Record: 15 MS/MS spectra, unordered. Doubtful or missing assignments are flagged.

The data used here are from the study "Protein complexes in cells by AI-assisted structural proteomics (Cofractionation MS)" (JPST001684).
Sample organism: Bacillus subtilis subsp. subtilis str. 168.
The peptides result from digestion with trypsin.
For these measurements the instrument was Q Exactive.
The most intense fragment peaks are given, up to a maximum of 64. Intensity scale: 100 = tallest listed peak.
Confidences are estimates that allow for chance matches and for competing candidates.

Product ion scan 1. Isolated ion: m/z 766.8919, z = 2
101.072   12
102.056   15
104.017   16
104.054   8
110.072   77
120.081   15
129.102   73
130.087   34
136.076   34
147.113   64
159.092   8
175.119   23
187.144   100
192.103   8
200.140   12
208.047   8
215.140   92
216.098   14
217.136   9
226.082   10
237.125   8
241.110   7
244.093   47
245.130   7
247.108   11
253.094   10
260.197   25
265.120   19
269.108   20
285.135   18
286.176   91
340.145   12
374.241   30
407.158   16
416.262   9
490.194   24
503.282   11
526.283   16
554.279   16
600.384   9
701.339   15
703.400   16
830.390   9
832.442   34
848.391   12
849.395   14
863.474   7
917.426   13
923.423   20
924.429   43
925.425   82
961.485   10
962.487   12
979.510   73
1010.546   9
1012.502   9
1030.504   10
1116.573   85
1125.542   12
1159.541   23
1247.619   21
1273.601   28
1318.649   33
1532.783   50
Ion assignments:
147.113: y1 +K
260.197: y2 +L
374.241: y3 +N
503.282: y4 +E
703.400: y6 +SL
832.442: y7 +E
979.510: y8 +F
1116.573: y9 +H
1247.619: y10 +M
1318.649: y11 +A
215.140: b2 +TL
286.176: b3 +A
554.279: b5 +MH
701.339: b6 +F
830.390: b7 +E
917.426: b8 +S
1030.504: b9 +L
1159.541: b10 +E
1273.601: b11 +N
129.102: y1-H2O
130.087: y1-NH3
962.487: y8-NH3
1012.502: b9-H2O
187.144: a2
526.283: a5
1532.783: p
216.098: internal EN-CO
226.082: internal EN-H2O
241.110: internal MH-CO
244.093: internal EN
269.108: internal MH
285.135: internal HF
340.145: internal AMH
102.056: imm(E)
104.054: imm(M)
110.072: imm(H)
120.081: imm(F)
Proposed peptides:
#1 TLAMHFESLENLK, probability 0.99

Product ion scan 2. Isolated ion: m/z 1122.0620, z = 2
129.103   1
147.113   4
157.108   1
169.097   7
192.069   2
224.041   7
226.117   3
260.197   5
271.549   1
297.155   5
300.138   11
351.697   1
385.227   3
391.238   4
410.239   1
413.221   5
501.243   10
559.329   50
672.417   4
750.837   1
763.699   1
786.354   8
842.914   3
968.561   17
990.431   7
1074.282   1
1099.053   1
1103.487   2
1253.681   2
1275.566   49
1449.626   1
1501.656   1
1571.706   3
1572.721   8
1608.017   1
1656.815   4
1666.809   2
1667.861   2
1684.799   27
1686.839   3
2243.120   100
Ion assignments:
147.113: y1 +K
260.197: y2 +I
391.238: y3 +M
559.329: y5 +PA
672.417: y6 +I
968.561: y9 +PQA
1253.681: y12 +IGD
501.243: b5
990.431: b9
1275.566: b12 +IGD
750.837: b14 2+ +PQ
1571.706: b15 +A
786.354: b15 2+
1684.799: b16 +I
129.103: y1-H2O
2243.120: p
169.097: internal PA
226.117: internal PQ
297.155: internal PQA
300.138: internal PAM
410.239: internal PQAI
413.221: internal IPAM
Proposed peptides:
#1 RTAGDC[+71.0371]LSDIGDPQAIPAMIK, probability 0.90

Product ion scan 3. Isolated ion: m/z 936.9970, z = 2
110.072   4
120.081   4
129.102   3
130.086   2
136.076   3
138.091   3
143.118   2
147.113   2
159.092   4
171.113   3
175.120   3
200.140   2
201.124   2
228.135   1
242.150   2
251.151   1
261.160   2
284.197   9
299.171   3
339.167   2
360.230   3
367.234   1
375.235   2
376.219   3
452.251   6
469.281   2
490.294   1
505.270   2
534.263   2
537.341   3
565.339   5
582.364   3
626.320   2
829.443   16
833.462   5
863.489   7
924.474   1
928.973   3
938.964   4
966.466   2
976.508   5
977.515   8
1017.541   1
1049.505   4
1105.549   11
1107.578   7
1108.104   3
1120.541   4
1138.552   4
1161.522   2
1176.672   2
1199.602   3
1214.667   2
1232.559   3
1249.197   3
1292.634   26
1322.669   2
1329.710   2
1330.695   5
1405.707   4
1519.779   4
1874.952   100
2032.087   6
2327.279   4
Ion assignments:
147.113: y1 +K
376.219: y3 +TQ
505.270: y4 +E
829.443: y7 +PNL
976.508: y8 +F
1105.549: y9 +E
171.113: b2 +GL
284.197: b3 +L
469.281: b5 +AN
582.364: b6 +L
129.102: y1-H2O
130.086: y1-NH3
452.251: b5-NH3
565.339: b6-NH3
143.118: a2
299.171: internal LAN
120.081: imm(F)
159.092: imm(W)
Proposed peptides:
#1 GLLANLWEFPNLETQK, probability 0.99

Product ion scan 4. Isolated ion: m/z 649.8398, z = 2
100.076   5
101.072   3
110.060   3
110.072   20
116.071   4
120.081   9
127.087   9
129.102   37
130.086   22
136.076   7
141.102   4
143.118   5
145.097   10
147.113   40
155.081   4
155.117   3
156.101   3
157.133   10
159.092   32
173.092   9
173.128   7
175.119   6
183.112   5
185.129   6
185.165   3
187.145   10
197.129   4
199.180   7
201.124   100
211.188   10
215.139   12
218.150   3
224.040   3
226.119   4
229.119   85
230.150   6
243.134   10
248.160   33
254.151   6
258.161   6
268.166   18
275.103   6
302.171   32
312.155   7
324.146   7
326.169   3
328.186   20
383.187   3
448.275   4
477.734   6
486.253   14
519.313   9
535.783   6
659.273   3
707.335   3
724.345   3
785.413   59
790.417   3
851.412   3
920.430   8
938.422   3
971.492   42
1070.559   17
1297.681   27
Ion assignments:
147.113: y1 +K
248.160: y2 +T
448.275: y4 +SI
519.313: y5 +A
785.413: y7 +HE
971.492: y8 +W
486.253: y8 2+
1070.559: y9 +V
535.783: y9 2+
229.119: b2 +DI
328.186: b3 +V
326.169: b5 2+ +WH
851.412: b7 +EA
129.102: y1-H2O
130.086: y1-NH3
230.150: y2-H2O
477.734: y8-NH3 2+
920.430: b8-H2O
201.124: a2
187.145: internal IT-CO
197.129: internal IT-H2O
215.139: internal IT
302.171: internal SIT
324.146: internal WH
110.072: imm(H)
159.092: imm(W)
Proposed peptides:
#1 DIVWHEASITK, probability 0.99

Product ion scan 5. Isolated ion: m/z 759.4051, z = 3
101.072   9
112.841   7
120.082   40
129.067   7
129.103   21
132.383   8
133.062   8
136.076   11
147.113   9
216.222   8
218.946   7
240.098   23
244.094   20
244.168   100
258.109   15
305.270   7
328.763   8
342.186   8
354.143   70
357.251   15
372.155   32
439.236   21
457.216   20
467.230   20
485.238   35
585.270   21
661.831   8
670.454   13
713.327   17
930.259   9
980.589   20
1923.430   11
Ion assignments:
147.113: y1 +K
244.168: y2 +P
357.251: y3 +I
670.454: y6 +TVL
980.589: y8 +FY
258.109: b2 +EQ
372.155: b3 +N
485.238: b4 +I
713.327: b6 +PM
129.103: y1-H2O
240.098: b2-H2O
354.143: b3-H2O
467.230: b4-H2O
129.067: internal AG
244.094: internal DQ
342.186: internal IPM
457.216: internal PMLD
585.270: internal PMLDQ
101.072: imm(Q)
120.082: imm(F)
136.076: imm(Y)
Proposed peptides:
#1 EQNIPMLDQAGVFYTVLIPK, probability 0.90

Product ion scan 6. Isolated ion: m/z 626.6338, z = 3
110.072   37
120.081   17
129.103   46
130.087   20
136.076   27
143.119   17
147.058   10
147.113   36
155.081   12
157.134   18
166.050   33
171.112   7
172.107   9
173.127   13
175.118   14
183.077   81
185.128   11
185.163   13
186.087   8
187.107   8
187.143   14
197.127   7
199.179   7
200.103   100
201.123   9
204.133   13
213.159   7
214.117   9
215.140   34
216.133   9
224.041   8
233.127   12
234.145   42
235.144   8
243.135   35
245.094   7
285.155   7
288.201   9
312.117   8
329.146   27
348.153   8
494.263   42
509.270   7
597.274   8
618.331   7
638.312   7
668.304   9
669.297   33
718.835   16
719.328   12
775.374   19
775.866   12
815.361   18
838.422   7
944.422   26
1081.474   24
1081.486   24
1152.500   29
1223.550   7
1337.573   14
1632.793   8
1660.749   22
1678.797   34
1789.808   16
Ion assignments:
147.113: y1 +K
234.145: y2 +S
494.263: y4 +PY
668.304: y5 +C[+71.0371]
815.361: y6 +F
944.422: y7 +E
1081.474: y8 +H
1152.500: y9 +A
1223.550: y10 +A
1337.573: y11 +N
669.297: y11 2+
718.835: y12 2+ +V
775.374: y13 2+ +L
1678.797: y14 +E
200.103: b2 +AQ
329.146: b3 +E
129.103: y1-H2O
130.087: y1-NH3
216.133: y2-H2O
1660.749: y14-H2O
1789.808: y15-NH3
183.077: b2-NH3
312.117: b3-NH3
638.312: b6-NH3
597.274: b11-NH3 2+
172.107: a2
185.163: internal LV-CO
186.087: internal NA
213.159: internal LV
214.117: internal VN
215.140: internal EL-CO
243.135: internal EL
285.155: internal VNA
348.153: internal PYS
110.072: imm(H)
120.081: imm(F)
136.076: imm(Y)
Proposed peptides:
#1 AQELVNAAHEFC[+71.0371]PYSK, probability 0.90

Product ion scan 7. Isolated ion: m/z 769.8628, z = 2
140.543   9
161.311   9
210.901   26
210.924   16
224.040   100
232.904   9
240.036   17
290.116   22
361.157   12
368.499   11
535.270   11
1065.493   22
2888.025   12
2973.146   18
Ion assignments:
535.270: y5
1065.493: y9
290.116: b3 +AAM[+15.9949]
361.157: b4 +A
Proposed peptides:
#1 AAM[+15.9949]ALNC[+71.0371]EIATDTK, probability 0.90

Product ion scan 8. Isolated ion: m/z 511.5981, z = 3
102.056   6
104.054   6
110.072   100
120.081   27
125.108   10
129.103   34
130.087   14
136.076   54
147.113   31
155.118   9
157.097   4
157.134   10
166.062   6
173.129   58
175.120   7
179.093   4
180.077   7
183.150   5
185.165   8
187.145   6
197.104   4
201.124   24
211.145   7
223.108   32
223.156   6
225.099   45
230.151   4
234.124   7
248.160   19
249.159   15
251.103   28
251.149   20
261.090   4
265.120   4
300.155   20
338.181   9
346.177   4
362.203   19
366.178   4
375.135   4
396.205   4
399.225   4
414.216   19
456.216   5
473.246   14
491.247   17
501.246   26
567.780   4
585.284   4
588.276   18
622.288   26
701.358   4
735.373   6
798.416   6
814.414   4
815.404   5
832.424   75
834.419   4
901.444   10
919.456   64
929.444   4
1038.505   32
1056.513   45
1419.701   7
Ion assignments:
147.113: y1 +K
248.160: y2 +T
362.203: y3 +N
491.247: y4 +E
622.288: y5 +M
735.373: y6 +L
832.424: y7 +P
919.456: y8 +S
1056.513: y9 +H
1419.701: y12 +SYI
201.124: b2 +LS
701.358: b6
798.416: b7 +P
129.103: y1-H2O
130.087: y1-NH3
230.151: y2-H2O
814.414: y7-H2O
815.404: y7-NH3
901.444: y8-H2O
1038.505: y9-H2O
346.177: b3-H2O
173.129: a2
183.150: internal PL-CO
197.104: internal HS-CO
211.145: internal PL
223.108: internal SY-CO
223.156: internal IH-CO
225.099: internal HS
251.103: internal SY
251.149: internal IH
261.090: internal ME
338.181: internal IHS
375.135: internal MEN
414.216: internal YIH
501.246: internal SYIH
102.056: imm(E)
104.054: imm(M)
110.072: imm(H)
136.076: imm(Y)
Proposed peptides:
#1 LSYIHSPLMENTK, probability 0.99

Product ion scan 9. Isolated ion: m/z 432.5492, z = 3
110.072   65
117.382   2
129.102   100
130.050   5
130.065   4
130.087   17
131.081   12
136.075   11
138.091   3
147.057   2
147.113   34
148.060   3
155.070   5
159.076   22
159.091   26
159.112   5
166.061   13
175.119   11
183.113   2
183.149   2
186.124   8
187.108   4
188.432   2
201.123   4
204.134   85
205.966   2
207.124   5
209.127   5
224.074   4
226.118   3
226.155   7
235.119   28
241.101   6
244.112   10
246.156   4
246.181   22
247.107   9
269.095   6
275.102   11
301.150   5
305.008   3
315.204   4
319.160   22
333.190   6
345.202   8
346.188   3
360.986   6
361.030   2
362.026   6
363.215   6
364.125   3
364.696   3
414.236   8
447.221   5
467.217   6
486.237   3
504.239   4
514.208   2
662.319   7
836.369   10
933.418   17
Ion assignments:
147.113: y1 +K
333.190: y2 +W
662.319: y6
836.369: y7 +C[+71.0371]
933.418: y8 +P
467.217: y8 2+
226.155: b2 +KP
363.215: b3 +H
129.102: y1-H2O
130.087: y1-NH3
209.127: b2-NH3
345.202: b3-H2O
346.188: b3-NH3
514.208: internal PC[+71.0371]GAN
110.072: imm(H)
159.091: imm(W)
Proposed peptides:
#1 KPHPC[+71.0371]GANSWK, probability 0.90

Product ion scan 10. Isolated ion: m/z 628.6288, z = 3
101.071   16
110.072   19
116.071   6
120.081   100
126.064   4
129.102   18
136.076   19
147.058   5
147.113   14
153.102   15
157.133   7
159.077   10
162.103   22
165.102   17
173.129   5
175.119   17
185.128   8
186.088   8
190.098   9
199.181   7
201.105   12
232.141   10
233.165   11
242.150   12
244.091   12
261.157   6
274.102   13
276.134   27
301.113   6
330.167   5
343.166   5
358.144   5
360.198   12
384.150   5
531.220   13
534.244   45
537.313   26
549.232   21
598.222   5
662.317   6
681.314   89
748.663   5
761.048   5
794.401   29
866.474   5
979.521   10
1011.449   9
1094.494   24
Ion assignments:
175.119: y1 +R
232.141: y2 +G
360.198: y3 +Q
534.244: y4 +C[+71.0371]
681.314: y5 +F
794.401: y6 +I
1094.494: y9 +DGQ
159.077: b2 +TG
274.102: b3 +D
549.232: b6 +AGF
662.317: b7 +I
343.166: y3-NH3
384.150: b5-H2O
531.220: b6-H2O
186.088: internal GQ
242.150: internal IQ
244.091: internal QD
276.134: internal AGF
301.113: internal QDG
101.071: imm(Q)
120.081: imm(F)
Proposed peptides:
#1 TGDAGFIQDGQIFC[+71.0371]QGR, probability 0.90

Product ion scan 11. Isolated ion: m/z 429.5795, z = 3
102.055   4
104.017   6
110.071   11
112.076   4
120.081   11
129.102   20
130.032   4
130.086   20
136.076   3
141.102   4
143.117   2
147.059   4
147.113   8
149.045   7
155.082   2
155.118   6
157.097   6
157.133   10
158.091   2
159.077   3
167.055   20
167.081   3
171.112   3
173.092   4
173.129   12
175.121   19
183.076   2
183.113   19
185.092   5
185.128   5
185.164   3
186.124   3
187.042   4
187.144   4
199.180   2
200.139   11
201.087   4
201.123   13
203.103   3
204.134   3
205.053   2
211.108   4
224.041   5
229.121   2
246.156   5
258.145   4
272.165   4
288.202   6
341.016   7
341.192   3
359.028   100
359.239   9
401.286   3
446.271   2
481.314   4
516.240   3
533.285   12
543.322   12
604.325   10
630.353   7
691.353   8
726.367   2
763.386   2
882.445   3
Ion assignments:
175.121: y1 +R
246.156: y2 +A
359.239: y3 +L
533.285: y4 +C[+71.0371]
604.325: y5 +A
691.353: y6 +S
158.091: y1-NH3
141.102: b3-H2O 2+
481.314: b5-H2O
Proposed peptides:
#1 KIGLSPSAC[+71.0371]LAR, probability 0.90

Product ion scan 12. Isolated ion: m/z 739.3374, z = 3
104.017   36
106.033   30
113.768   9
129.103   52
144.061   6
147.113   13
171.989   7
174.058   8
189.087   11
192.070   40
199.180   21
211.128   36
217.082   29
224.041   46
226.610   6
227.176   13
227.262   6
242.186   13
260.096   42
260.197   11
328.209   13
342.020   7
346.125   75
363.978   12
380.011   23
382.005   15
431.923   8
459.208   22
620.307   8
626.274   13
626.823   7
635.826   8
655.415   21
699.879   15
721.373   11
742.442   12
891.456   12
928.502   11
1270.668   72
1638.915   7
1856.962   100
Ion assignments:
147.113: y1 +K
260.197: y2 +L
217.082: b2 +DT
346.125: b3 +E
129.103: y1-H2O
242.186: y2-H2O
189.087: a2
Proposed peptides:
#1 DTEFC[+71.0371]DMRAAYDALPADLK, probability 0.60

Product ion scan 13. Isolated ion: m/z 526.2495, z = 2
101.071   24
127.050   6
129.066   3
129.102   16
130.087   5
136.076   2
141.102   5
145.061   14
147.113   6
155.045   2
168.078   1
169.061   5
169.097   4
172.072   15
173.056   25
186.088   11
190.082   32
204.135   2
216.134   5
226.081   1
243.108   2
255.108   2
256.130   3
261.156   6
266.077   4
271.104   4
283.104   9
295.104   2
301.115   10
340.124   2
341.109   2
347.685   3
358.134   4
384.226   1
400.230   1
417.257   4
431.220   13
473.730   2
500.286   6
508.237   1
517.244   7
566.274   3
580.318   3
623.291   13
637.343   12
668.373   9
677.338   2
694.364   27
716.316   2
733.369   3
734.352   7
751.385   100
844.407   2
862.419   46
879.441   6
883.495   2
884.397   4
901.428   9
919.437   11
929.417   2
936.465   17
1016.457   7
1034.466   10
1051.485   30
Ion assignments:
147.113: y1 +K
204.135: y2 +G
261.156: y3 +G
417.257: y4 +R
580.318: y5 +Y
637.343: y6 +G
694.364: y7 +G
347.685: y7 2+
751.385: y8 +G
879.441: y9 +Q
936.465: y10 +G
173.056: b2 +DG
301.115: b3 +Q
358.134: b4 +G
129.102: y1-H2O
130.087: y1-NH3
400.230: y4-NH3
677.338: y7-NH3
734.352: y8-NH3
862.419: y9-NH3
919.437: y10-NH3
155.045: b2-H2O
283.104: b3-H2O
340.124: b4-H2O
341.109: b4-NH3
145.061: a2
517.244: p-H2O 2+
172.072: internal GGG
186.088: internal GQ
243.108: internal GQG
101.071: imm(Q)
136.076: imm(Y)
Proposed peptides:
#1 DGQGGGYRGGK, probability 0.99

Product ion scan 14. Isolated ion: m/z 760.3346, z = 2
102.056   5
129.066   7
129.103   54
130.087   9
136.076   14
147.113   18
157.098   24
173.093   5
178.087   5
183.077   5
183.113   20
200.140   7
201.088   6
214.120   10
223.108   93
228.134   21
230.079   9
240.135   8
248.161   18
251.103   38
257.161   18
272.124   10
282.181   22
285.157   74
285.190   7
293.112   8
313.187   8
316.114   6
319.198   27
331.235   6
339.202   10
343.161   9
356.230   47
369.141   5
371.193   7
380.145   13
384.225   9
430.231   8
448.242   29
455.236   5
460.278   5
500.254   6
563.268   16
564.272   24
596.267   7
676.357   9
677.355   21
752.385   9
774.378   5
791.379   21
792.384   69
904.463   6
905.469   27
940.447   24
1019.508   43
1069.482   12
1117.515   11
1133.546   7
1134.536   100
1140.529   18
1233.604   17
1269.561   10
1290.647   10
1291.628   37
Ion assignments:
147.113: y1 +K
331.235: y3 +AL
460.278: y4 +E
752.385: y6 +YE
940.447: y8 +GM
1069.482: y9 +E
1140.529: y10 +A
1269.561: y11 +E
251.103: b2 +SY
380.145: b3 +E
129.103: y1-H2O
130.087: y1-NH3
223.108: a2
102.056: imm(E)
136.076: imm(Y)
Proposed peptides:
#1 SYEAEGMYEEALK, probability 0.99

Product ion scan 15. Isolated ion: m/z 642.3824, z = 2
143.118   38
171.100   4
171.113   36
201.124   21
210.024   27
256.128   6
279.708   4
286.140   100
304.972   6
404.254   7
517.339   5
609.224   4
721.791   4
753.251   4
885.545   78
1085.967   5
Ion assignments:
404.254: y4
517.339: y5 +L
885.545: y9
171.113: b2 +AV
286.140: b3 +D
143.118: a2
201.124: internal LS
Proposed peptides:
#1 AVDIPGTILGLSK, probability 0.90